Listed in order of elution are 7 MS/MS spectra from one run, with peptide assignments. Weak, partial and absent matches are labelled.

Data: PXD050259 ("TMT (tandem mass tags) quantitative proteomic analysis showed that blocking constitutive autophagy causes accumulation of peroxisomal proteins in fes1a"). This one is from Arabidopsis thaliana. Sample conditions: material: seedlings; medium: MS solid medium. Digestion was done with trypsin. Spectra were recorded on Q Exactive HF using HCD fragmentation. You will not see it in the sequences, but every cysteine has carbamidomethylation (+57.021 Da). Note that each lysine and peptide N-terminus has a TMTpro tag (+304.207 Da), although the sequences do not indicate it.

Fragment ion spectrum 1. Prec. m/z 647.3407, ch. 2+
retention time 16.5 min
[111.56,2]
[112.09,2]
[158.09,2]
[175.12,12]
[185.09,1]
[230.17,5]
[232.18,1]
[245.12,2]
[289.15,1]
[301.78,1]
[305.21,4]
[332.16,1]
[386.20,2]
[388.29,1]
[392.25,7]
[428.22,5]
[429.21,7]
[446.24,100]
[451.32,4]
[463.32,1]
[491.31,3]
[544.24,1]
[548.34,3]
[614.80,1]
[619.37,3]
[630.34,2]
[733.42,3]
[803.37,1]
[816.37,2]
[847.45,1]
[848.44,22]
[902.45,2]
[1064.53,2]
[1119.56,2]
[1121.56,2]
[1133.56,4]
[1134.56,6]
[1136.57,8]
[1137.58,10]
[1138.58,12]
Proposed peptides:
#1 SVGANDPSSR 99%
Chemical formula: C46[13C]7H89N15[15N]2O20; Calculated mass: 1292.6645 Da; Share of listed intensity explained: 72%; Neutral mass: 1292.667 Da
Assigned peaks: y1 at 175.12, y4 at 446.24, b1 at 392.25, b2 at 491.31, b3 at 548.34, b4 at 619.37, b5 at 733.42, b6 at 848.44, b9 at 1119.56, y1-NH3 at 158.09, y2-NH3 at 245.12, y3-NH3 at 332.16, y4-H2O at 428.22, y4-NH3 at 429.21, y5-NH3 at 544.24, a2 at 463.32, internal-PS at 185.09, imm. R-NH3 at 112.09, whole tag at 305.21

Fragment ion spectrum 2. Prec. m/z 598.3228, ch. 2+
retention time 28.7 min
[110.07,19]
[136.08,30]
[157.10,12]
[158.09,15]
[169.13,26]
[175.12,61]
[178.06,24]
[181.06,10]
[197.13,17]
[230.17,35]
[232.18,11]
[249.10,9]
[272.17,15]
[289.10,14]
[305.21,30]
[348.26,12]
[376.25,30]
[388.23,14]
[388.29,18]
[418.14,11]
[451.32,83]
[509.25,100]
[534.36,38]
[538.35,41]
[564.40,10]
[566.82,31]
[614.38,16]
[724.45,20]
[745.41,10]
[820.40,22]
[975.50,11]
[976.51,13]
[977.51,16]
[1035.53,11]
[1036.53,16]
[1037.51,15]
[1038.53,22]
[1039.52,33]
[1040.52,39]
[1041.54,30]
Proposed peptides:
#1 APVDGNYR 90%
Chemical formula: C46[13C]7H83N13[15N]2O16; Calculated mass: 1194.6318 Da; Share of listed intensity explained: 30%; Neutral mass: 1194.631 Da
Assigned peaks: y1 at 175.12, y4 at 509.25, y7 at 820.40, b1 at 376.25, y1-NH3 at 158.09, a1 at 348.26, imm. Y at 136.08, whole tag at 305.21

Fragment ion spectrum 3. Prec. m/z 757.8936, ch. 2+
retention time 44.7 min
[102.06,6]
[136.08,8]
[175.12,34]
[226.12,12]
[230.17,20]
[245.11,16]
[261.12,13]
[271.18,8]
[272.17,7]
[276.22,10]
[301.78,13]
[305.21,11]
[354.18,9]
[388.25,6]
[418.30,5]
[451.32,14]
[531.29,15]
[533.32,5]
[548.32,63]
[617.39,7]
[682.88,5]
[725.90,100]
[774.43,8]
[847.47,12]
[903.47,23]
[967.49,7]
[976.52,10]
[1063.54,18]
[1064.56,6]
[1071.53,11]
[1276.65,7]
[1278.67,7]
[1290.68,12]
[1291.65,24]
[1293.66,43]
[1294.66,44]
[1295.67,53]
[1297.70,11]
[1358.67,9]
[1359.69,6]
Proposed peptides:
#1 M[Oxidation]SEVAEPYIR 99%
Chemical formula: C60[13C]7H108N14[15N]2O21S; Calculated mass: 1513.7771 Da; Share of listed intensity explained: 46%; Neutral mass: 1513.773 Da
Assigned peaks: y1 at 175.12, y4 at 548.32, y7 at 847.47, y8 at 976.52, y9 at 1063.54, b6 at 967.49, y2-NH3 at 271.18, y4-NH3 at 531.29, b5-CH4SO at 774.43, b6-CH4SO at 903.47, p-CH4SO^2+ at 725.90, imm. E at 102.06, imm. Y at 136.08, whole tag at 305.21

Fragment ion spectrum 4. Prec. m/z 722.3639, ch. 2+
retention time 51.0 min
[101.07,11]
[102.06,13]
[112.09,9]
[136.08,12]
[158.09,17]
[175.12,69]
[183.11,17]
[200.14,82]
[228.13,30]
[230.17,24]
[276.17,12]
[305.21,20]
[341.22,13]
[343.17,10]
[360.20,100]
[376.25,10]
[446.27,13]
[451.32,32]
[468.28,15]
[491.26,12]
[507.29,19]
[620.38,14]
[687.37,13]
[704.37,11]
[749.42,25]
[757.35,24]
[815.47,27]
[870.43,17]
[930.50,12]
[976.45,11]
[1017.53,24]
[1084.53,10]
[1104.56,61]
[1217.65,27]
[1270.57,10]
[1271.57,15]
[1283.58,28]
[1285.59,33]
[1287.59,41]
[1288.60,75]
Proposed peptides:
#1 YCELVDNAR 99%
Chemical formula: C55[13C]7H99N15[15N]2O20S; Calculated mass: 1442.7149 Da; Share of listed intensity explained: 33%; Neutral mass: 1442.713 Da
Assigned peaks: y1 at 175.12, y3 at 360.20, y6 at 687.37, y8 at 976.45, b1 at 468.28, b3 at 757.35, b4 at 870.43, b6 at 1084.53, y1-NH3 at 158.09, y3-NH3 at 343.17, imm. E at 102.06, imm. R-NH3 at 112.09, imm. Y at 136.08, whole tag at 305.21
Likely also present: AMLEVDDQQQNVTSQR/3 at m/z 722.70, with y4 at 491.26, b2 at 507.29, b3 at 620.38, y6 at 704.37, b4 at 749.42

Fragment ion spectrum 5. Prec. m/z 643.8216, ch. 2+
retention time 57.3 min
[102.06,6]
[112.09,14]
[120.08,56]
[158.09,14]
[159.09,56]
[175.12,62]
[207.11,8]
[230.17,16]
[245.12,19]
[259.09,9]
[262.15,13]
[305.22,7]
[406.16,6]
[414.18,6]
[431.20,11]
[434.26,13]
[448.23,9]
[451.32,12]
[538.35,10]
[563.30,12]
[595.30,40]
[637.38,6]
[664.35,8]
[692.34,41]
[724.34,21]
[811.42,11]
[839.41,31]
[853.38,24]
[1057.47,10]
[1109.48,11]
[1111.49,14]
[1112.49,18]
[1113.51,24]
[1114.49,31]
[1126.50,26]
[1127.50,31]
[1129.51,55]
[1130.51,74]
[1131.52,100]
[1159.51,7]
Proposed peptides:
#1 EEEFWSR 99%
Chemical formula: C52[13C]7H84N12[15N]2O18; Calculated mass: 1285.6264 Da; Share of listed intensity explained: 51%; Neutral mass: 1285.629 Da
Assigned peaks: y1 at 175.12, y2 at 262.15, y3 at 448.23, y4 at 595.30, y5 at 724.34, y6 at 853.38, b1 at 434.26, b2 at 563.30, b3 at 692.34, b4 at 839.41, y1-NH3 at 158.09, y2-NH3 at 245.12, y3-NH3 at 431.20, a3 at 664.35, a4 at 811.42, internal-EE at 259.09, internal-EEF at 406.16, imm. E at 102.06, imm. R-NH3 at 112.09, imm. F at 120.08, imm. W at 159.09, whole tag at 305.22

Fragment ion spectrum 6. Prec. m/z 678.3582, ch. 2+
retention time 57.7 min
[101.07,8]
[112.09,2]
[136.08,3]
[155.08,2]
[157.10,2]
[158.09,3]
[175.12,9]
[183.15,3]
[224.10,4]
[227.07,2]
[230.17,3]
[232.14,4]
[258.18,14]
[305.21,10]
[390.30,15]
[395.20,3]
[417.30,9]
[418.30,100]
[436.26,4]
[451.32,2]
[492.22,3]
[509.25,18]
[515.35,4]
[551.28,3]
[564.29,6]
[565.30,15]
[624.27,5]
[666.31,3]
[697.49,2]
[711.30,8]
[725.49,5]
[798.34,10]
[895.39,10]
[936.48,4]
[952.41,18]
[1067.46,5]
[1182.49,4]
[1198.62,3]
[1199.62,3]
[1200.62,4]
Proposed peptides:
#1 DTEFEAALR 70%
#2 something else 30%
Neutral mass: 1354.702 Da
Assigned peaks: y1 at 175.12, y8 at 936.48, y1-NH3 at 158.09, imm. R-NH3 at 112.09, whole tag at 305.21
Likely also present: LPPLQDDGPSSDNYGR/3 at m/z 679.01, with y2 at 232.14, y3 at 395.20, y4 at 509.25, b2 at 515.35, y5 at 624.27, y6 at 711.30, b4 at 725.49, y7 at 798.34, y8 at 895.39, y9 at 952.41

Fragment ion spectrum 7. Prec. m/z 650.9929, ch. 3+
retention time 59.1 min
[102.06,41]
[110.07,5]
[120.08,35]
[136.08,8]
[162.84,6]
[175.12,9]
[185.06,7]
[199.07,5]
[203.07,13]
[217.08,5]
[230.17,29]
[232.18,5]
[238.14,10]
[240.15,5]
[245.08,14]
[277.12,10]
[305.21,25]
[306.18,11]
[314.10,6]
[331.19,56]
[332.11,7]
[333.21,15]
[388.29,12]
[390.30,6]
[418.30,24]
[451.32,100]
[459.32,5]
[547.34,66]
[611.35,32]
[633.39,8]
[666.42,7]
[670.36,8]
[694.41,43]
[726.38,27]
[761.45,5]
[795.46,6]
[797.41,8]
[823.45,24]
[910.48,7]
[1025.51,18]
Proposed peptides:
#1 LEFESDEADCK 99%
Chemical formula: C71[13C]14H133N15[15N]4O30S; Calculated mass: 1949.9538 Da; Share of listed intensity explained: 75%; Neutral mass: 1949.957 Da
Assigned peaks: y1 at 451.32, y2 at 611.35, y2^2+ at 306.18, y3 at 726.38, y4 at 797.41, b1 at 418.30, b2 at 547.34, b3 at 694.41, b4 at 823.45, b5 at 910.48, b6 at 1025.51, a1 at 390.30, a3 at 666.42, a4 at 795.46, internal-SD-H2O at 185.06, internal-ES-H2O at 199.07, internal-SD at 203.07, internal-ES at 217.08, internal-DE at 245.08, internal-EF at 277.12, internal-ESD-H2O at 314.10, internal-ESD at 332.11, imm. E at 102.06, imm. F at 120.08, whole tag at 305.21